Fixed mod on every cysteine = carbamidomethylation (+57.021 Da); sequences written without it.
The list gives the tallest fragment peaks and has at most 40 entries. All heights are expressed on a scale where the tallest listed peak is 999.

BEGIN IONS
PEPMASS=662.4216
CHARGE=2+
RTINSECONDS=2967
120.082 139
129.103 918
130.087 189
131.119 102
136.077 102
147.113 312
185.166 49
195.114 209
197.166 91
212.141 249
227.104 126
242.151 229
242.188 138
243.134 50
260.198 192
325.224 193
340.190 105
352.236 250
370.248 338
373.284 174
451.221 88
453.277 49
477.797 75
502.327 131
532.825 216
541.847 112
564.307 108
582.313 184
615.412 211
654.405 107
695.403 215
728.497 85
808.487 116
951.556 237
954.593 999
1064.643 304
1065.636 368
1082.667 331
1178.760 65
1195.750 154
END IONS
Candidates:
  KIQPEILELIK (confident, 99%)
Formula: C62H110N14O17 | Monoisotopic mass: 1322.8173 Da | Cleavages seen: 8 of 10 | Neutral mass: 1322.829 Da | Order taken from the database: K1-I2, P4-E5
Matched peaks: 147.113: y1, 260.198: y2, 373.284: y3, 502.327: y4, 615.412: y5, 728.497: y6, 954.593: y8, 477.797: y8(2+), 242.188: b2, 370.248: b3, 951.556: b8, 1064.643: b9, 532.825: b9(2+), 129.103: y1-18, 130.087: y1-17, 1065.636: y9-17, 352.236: b3-18, 227.104: PE internal, 242.151: IQ internal, 243.134: EI internal, 340.190: PEI internal, 453.277: PEIL internal, 582.313: PEILE internal, 695.403: PEILEL internal

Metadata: Derived from Homo sapiens. Peptides were fragmented with HCD.